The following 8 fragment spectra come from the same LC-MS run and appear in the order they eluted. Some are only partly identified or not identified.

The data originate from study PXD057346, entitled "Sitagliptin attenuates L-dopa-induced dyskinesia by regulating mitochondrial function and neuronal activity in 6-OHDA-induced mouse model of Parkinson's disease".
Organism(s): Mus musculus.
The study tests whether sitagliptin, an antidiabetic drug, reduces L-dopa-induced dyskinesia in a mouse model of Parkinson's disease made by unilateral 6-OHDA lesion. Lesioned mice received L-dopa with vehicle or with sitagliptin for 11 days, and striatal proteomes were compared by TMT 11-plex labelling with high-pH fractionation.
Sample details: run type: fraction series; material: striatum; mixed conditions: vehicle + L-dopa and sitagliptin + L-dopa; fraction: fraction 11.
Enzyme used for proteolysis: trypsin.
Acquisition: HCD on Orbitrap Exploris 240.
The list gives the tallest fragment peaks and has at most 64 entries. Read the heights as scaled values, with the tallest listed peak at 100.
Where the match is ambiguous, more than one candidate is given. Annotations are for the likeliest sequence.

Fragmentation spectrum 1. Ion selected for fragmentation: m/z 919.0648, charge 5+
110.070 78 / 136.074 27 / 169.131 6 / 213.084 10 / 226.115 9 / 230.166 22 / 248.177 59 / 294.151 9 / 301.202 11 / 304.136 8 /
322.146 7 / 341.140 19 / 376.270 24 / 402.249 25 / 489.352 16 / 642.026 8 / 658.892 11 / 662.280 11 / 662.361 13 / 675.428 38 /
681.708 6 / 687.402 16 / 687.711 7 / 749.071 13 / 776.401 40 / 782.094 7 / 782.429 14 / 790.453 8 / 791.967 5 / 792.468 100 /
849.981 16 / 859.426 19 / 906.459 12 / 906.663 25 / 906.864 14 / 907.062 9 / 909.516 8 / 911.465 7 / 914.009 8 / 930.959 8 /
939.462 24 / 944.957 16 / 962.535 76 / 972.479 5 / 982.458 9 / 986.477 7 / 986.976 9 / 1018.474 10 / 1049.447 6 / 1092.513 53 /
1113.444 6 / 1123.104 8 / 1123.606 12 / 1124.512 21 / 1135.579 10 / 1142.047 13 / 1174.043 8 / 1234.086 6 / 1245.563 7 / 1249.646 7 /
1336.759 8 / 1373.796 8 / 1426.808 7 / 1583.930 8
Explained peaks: 110.070 imm H, 136.074 imm Y, 230.166 intact tag, 301.202 b1+, 304.136 int PSH-H2O, 322.146 int PSH, 341.140 int PQD, 402.249 b2+, 662.280 int PSHPQD, 662.361 b4+, 776.401 b5+, 859.426 b13++, 911.465 a6+, 939.462 b6+, 944.957 b15++, 1018.474 b16++, 1092.513 b28+++, 1124.512 b18++, 1135.579 b8+, 1174.043 b19++
Leading candidate: [TMT6plex]-ATPYNYPVPVRDDGNM[Oxidation]PDVPSHPQDPLGPSLDWLK[TMT6plex]NL selected as M+2
Confidence: 0.80
Not ruled out: [TMT6plex]-ATPYNYPVPVRDDGNM[Oxidation]PDVPSHPQDPLGPSLDWLK[TMT6plex]N[Deamidated]L selected as M+1 [0.05]
Deamidation and a 13C precursor both add about 1 Da.
Precursor neutral mass: 4590.288 Da (M+2 peak)

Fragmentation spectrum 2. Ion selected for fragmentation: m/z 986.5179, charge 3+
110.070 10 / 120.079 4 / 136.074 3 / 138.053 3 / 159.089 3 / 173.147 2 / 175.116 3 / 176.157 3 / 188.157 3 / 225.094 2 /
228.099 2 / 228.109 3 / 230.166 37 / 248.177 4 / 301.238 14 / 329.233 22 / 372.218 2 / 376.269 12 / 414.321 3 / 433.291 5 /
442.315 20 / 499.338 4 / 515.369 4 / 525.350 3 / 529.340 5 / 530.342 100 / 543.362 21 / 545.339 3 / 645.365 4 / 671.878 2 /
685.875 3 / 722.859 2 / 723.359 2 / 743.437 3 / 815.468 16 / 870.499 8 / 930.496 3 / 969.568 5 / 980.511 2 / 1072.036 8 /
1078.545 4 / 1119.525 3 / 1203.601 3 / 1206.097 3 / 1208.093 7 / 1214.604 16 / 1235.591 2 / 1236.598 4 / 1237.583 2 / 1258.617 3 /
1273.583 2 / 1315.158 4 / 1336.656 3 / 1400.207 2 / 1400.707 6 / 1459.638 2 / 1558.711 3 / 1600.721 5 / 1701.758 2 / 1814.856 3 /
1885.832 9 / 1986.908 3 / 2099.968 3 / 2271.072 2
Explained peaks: 159.089 imm W, 230.166 intact tag, 301.238 a1+, 329.233 b1+, 376.269 y1+, 414.321 a2+, 433.291 y2+, 442.315 b2+, 515.369 a3+, 525.350 b3-H2O+, 530.342 y3+, 543.362 b3+, 645.365 y4+, 685.875 b10++, 815.468 y6+, 870.499 b6+, 930.496 y7+, 969.568 b7+, 980.511 prec-H2O+++, 1072.036 b17++, 1203.601 y9+, 1206.097 b20-NH3++, 1208.093 y20++, 1214.604 b20++, 1258.617 y21++, 1315.158 y22++
Leading candidate: [TMT6plex]-VLTPTQ[Deamidated]VMNRPSSISWDGLDPGK[TMT6plex]
Confidence: 0.95
Modifications: a TMT 6/10/11-plex tag on the N-terminus, deamidation on Q6 and a TMT 6/10/11-plex tag on K23 | Precursor neutral mass: 2956.532 Da | Stretches of unproven order: P4-Q6, M8-R10, P11-I14, S15-W16, G18-L19

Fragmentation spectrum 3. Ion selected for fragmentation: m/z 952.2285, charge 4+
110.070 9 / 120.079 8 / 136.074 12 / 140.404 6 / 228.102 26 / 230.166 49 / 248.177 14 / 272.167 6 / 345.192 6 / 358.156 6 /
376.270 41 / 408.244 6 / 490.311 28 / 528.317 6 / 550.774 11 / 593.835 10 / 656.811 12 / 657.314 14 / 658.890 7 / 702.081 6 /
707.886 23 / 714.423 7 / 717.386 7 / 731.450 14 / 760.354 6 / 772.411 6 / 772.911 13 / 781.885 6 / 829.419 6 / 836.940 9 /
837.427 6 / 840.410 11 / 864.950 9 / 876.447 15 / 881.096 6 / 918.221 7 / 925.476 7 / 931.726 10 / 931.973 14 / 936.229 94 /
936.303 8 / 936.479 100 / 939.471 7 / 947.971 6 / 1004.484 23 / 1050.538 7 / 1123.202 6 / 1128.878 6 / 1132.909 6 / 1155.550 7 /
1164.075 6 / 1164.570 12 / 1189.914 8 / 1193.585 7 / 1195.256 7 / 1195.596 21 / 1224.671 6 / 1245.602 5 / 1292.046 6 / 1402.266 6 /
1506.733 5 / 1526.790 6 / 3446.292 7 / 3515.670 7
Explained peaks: 230.166 intact tag, 345.192 b1+, 376.270 y1+, 490.311 y2+, 528.317 b8++, 593.835 b9++, 707.886 b11++, 714.423 y4-NH3+, 731.450 y4+, 772.411 b12++, 772.911 b12++ iso1, 864.950 b14++, 1050.538 y7+, 1526.790 b12-NH3+
Leading candidate: [TMT6plex]-DAGIRTLVMLDEQGEQLERIEEGM[Oxidation]DQINK[TMT6plex] selected as M+1
Confidence: 0.80
Not ruled out: [TMT6plex]-DAGIRTLVMLDEQGEQ[Deamidated]LERIEEGM[Oxidation]DQINK[TMT6plex] [0.05]
Deamidation and a 13C precursor both add about 1 Da.
Precursor neutral mass: 3804.885 Da (M+1 peak)

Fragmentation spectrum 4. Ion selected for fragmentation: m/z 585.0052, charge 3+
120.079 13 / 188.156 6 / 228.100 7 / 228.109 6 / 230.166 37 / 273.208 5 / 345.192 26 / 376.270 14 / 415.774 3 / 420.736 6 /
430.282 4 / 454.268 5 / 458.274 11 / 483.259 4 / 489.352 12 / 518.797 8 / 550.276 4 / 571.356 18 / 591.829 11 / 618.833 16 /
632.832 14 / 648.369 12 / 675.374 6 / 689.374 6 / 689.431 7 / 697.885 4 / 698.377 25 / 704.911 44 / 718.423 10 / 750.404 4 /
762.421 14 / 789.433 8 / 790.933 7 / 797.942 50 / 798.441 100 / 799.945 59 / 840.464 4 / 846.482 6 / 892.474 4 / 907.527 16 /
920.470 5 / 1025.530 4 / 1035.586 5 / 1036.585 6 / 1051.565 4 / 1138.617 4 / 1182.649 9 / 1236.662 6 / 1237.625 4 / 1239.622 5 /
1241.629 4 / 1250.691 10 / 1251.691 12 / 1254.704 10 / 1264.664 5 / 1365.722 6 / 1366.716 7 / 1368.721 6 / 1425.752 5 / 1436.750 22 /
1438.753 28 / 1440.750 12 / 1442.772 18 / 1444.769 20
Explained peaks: 120.079 imm F, 230.166 intact tag, 345.192 b1+, 376.270 y1+, 430.282 a2+, 454.268 y6++, 458.274 b2+, 489.352 y2+, 571.356 b3+, 591.829 y8++, 648.369 y9++, 704.911 y10++, 718.423 b4+, 846.482 b5+, 907.527 y6+, 1035.586 y7+, 1036.585 y7+ iso1, 1182.649 y8+, 1236.662 a9+, 1264.664 b9+
Leading candidate: [TMT6plex]-DLLFQPVAELK[TMT6plex] plus a sodium ion in place of a proton (+21.982 Da), site not determined
Confidence: 0.90
Precursor neutral mass: 1751.994 Da

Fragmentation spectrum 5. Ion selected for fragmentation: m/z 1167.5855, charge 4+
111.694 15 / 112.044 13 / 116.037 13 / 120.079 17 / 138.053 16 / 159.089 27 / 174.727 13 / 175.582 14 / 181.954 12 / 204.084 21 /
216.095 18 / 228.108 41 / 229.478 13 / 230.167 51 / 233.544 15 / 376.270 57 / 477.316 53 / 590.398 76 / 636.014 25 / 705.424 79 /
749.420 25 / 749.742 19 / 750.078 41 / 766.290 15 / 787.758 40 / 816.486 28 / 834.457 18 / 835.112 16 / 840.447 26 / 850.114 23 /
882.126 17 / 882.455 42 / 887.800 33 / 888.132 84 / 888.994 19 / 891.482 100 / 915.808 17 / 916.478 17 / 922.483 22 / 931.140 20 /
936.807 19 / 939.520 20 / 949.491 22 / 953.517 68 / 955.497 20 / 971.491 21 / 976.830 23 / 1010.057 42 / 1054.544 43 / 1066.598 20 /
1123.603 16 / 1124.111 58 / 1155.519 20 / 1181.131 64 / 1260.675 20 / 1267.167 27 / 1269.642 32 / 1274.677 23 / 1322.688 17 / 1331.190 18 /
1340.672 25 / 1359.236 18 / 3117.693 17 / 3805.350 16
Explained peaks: 120.079 imm F, 159.089 imm W, 216.095 int SQ, 230.167 intact tag, 376.270 y1+, 477.316 y2+, 590.398 y3+, 636.014 b10+++, 705.424 y4+, 749.742 b13+++, 750.078 b13+++ iso1, 787.758 b14+++, 816.486 b3+, 834.457 y5+, 887.800 b16+++, 888.132 b16+++ iso1, 888.994 b9++, 891.482 y6+, 936.807 b17+++, 953.517 b10++, 1010.057 b11++, 1054.544 y7+, 1066.598 b12++, 1124.111 b13++, 1181.131 b14++, 1269.642 y9+, 1322.688 b16-NH3++, 1331.190 b16++, 1340.672 y10+
Leading candidate: [TMT6plex]-NK[TMT6plex]DEMLTK[TMT6plex]EEILDNWNM[Oxidation]FVGSQATNYGEDLTK[TMT6plex] selected as M+1
Confidence: 0.95
Modifications: a TMT 6/10/11-plex tag on the N-terminus, a TMT 6/10/11-plex tag on K2, a TMT 6/10/11-plex tag on K8, oxidation on M17 and a TMT 6/10/11-plex tag on K32 | Precursor neutral mass: 4666.313 Da (M+1 peak) | Stretches of unproven order: N1-D3, E4-E9, W15-N16, F18-Q22, T24-N25

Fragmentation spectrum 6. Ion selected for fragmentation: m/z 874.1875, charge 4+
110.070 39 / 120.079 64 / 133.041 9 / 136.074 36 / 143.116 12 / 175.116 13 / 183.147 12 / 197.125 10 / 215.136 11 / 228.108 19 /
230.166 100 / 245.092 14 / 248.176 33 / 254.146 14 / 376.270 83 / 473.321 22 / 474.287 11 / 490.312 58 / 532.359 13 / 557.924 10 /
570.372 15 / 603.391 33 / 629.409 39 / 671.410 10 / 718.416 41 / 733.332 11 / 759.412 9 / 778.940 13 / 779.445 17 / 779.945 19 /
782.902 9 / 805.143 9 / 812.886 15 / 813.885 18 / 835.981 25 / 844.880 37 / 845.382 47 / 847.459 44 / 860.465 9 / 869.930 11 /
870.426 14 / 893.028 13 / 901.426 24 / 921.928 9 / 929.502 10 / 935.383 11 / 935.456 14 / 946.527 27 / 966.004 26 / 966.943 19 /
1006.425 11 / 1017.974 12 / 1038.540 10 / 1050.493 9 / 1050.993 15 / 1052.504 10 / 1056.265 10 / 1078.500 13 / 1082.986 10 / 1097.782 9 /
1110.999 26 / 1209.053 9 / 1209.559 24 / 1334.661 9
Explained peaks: 133.041 imm C(cam), 230.166 intact tag, 376.270 y1+, 474.287 b2+, 490.312 y2+, 603.391 y3+, 718.416 y4+, 844.880 b10++, 845.382 b10++ iso1, 847.459 y5+, 901.426 b11++, 929.502 y6-NH3+, 946.527 y6+, 966.943 b12++, 1209.053 b17-NH3++, 1209.559 b17-NH3++ iso1, 1334.661 y19-NH3++
Leading candidate: [TMT6plex]-MLSSC[Carbamidomethyl]C[Carbamidomethyl]K[TMT6plex]M[Oxidation]TDIMTEGITIVEDINK[TMT6plex] selected as M+1
Confidence: 0.65
Not ruled out: [TMT6plex]-M[Oxidation]LSSC[Carbamidomethyl]C[Carbamidomethyl]K[TMT6plex]MTDIMTEGITIVEDINK[TMT6plex] selected as M+1 [0.20]
The site of the modification is ambiguous.
Precursor neutral mass: 3492.721 Da (M+1 peak)

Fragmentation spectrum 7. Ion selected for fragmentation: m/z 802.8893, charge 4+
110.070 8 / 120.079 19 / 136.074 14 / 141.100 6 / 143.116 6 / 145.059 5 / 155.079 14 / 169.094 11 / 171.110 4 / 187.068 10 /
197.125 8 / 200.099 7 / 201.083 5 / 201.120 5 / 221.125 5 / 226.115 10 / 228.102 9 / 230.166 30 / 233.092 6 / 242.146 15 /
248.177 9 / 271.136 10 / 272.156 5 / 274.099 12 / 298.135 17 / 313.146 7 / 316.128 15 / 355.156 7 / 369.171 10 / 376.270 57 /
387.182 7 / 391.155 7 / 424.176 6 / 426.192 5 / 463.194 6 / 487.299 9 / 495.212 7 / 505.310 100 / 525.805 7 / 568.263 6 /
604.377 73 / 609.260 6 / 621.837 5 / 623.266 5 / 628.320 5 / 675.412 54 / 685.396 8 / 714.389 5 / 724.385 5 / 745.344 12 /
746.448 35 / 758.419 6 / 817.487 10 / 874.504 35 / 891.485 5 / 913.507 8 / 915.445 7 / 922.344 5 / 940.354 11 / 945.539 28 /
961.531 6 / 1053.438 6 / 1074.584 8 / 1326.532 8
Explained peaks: 120.079 imm F, 141.100 int PA-CO, 143.116 int AV-CO, 145.059 int SG, 155.079 int GP, 169.094 int PA, 171.110 int AV, 187.068 int GE, 200.099 int QA, 201.083 int AE, 201.120 int LS, 226.115 int GPA, 230.166 intact tag, 233.092 b2+, 242.146 int LQ, 271.136 int QAA, 272.156 int ALS, 274.099 int SGE, 298.135 int PAE, 313.146 int SGPA, 316.128 b3-H2O+, 355.156 int GPAE, 369.171 int PAEA, 376.270 y1+, 387.182 int ELSG, 391.155 int FQD, 426.192 int PAEAG, 463.194 b4-H2O+, 487.299 y2-H2O+, 505.310 y2+, 604.377 y3+, 609.260 b5+, 621.837 y11++, 675.412 y4+, 746.448 y5+, 817.487 y6+, 874.504 y7+, 922.344 b8-H2O+, 940.354 b8+, 945.539 y8+, 1053.438 b9+, 1074.584 y9+, 1326.532 b12+
Leading candidate: MTTFQDSELSGELQAALSGPAEAGAAAVEK[TMT6plex]
Confidence: 0.99
Modifications: a TMT 6/10/11-plex tag on K30 | Precursor neutral mass: 3207.528 Da | Stretches of unproven order: M1-T2, T3-Q5, D6-E8, S10-E12, L13-G19, P20-A21

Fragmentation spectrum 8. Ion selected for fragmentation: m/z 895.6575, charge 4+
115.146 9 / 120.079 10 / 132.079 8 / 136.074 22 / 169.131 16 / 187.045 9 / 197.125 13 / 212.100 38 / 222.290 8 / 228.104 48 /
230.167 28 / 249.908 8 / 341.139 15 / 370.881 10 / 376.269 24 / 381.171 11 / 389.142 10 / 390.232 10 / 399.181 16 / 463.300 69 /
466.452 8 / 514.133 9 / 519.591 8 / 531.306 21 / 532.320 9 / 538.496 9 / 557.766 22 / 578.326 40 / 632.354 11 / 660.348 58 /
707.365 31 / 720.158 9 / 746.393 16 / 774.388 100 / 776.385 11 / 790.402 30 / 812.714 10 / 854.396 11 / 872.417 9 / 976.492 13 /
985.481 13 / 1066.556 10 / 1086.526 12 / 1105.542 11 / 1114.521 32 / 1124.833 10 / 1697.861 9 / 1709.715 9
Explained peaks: 120.079 imm F, 136.074 imm Y, 169.131 int PV-CO, 197.125 int PV, 212.100 int NP, 230.167 intact tag, 341.139 int ENP, 376.269 y1+, 389.142 int DC[Carbamidomethyl]I, 390.232 a2+, 399.181 int PVSD, 463.300 y2+, 531.306 b3+, 578.326 y3+, 632.354 a4+, 660.348 b4+, 707.365 y4+, 746.393 a5+, 774.388 b5+, 790.402 y5-CH4SO+, 854.396 y5+, 976.492 y7-CH4SO+, 985.481 b7+, 1086.526 a8+, 1105.542 y8-CH4SO+, 1114.521 b8+
Leading candidate: [TMT6plex]-GMLENPNEPVSDLSYFDC[Carbamidomethyl]IESVM[Oxidation]EN[Deamidated]SK[TMT6plex]
Confidence: 0.90
Modifications: a TMT 6/10/11-plex tag on the N-terminus, carbamidomethylation on C18, oxidation on M23, deamidation on N25 and a TMT 6/10/11-plex tag on K27 | Precursor neutral mass: 3578.601 Da | Stretches of unproven order: G1-L3, P6-N7, P9-V22